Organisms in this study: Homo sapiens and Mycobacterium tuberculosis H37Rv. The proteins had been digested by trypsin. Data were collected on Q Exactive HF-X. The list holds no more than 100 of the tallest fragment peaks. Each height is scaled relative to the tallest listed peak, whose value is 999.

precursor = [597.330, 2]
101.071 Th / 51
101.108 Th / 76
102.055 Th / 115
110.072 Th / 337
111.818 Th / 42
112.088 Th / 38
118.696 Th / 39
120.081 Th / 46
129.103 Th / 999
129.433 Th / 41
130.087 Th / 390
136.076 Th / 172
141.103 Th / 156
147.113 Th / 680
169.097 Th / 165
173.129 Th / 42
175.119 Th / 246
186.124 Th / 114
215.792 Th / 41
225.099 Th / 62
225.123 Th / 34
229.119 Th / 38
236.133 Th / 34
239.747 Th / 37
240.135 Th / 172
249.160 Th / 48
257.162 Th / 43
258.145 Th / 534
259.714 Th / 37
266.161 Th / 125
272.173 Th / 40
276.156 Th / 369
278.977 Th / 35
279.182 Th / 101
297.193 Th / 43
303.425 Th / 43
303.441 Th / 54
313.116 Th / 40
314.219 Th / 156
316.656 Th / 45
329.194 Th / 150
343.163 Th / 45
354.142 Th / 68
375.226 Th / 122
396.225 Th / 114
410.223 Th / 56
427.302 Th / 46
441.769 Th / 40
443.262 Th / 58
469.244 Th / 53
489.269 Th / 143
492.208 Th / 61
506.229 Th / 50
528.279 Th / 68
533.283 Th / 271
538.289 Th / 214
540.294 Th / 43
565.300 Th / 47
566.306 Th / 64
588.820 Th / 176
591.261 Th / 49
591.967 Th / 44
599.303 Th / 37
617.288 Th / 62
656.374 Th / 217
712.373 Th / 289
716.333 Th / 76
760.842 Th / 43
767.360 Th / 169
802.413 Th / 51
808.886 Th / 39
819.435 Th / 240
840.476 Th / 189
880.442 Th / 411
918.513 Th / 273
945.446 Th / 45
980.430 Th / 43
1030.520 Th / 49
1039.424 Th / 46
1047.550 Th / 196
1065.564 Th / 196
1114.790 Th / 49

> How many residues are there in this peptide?
9 residues.

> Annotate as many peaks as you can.
a1 at 101.108, immonium E at 102.055, y1-H2O at 129.103, y1-NH3 at 130.087, immonium Y at 136.076, y1 at 147.113, int(VE) at 229.119, y2-H2O at 258.145, y2 at 276.156, b2-NH3 at 297.193, b2 at 314.219, int(IND) at 343.163, y3 at 375.226, b6^2+ at 410.223, b3 at 427.302, int(NDYV) at 492.208, int(INDY) at 506.229, int(K(cam)IND) at 528.279, y8^2+ at 533.283, y4 at 538.289, parent-NH3^2+ at 588.820, b5 at 656.374, y6 at 767.360, b6-NH3 at 802.413, b6 at 819.435, y7 at 880.442, b7 at 918.513, b8-NH3 at 1030.520, b8 at 1047.550, y8 at 1065.564

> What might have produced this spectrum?
KK(cam)INDYVEK 0.90

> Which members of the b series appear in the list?
b2, b3, b5, b6, b7 and b8.

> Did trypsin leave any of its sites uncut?
Missed cleavages: 1; C-terminal to K1.

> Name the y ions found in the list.
y1, y2, y3, y4, y6, y7 and y8.